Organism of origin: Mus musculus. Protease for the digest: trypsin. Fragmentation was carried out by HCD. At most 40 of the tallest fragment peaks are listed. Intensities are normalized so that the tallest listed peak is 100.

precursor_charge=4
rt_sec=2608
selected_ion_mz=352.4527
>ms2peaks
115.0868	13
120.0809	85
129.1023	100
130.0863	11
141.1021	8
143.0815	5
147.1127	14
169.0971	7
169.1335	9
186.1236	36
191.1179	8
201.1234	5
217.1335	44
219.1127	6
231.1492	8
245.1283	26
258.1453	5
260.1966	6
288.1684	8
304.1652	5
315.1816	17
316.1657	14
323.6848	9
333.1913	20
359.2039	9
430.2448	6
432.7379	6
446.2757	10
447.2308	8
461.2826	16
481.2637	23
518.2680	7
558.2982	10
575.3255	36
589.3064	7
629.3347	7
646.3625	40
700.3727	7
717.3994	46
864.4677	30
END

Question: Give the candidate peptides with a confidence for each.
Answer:
1. IGKFPFAANSRAK | 0.99

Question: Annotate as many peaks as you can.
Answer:
129.1023: y1-H2O
120.0809: F immonium
717.3994: y7
217.1335: int. FP-CO
646.3625: y6
575.3255: y5
186.1236: int. GK
864.4677: y8
245.1283: int. FP
481.2637: y9++
333.1913: int. GKF
461.2826: y4
147.1127: y1
316.1657: int. PFA
115.0868: int. AA-CO
130.0863: y1-NH3
558.2982: y5-NH3
446.2757: b4
359.2039: y7++
323.6848: y6++
288.1684: y5++
191.1179: int. FA-CO
141.1021: b3-H2O++
700.3727: y7-NH3
629.3347: y6-NH3
430.2448: int. GKFP
219.1127: int. FA
432.7379: y8++
143.0815: int. AA
201.1234: y2-NH3

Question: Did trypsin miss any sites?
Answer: Cleavage did not occur after K3 and R11; the total is 2.

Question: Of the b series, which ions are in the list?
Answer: b4.

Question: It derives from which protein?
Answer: Dihydrolipoyl dehydrogenase, mitochondrial (Dld, O08749), residues 418 to 430.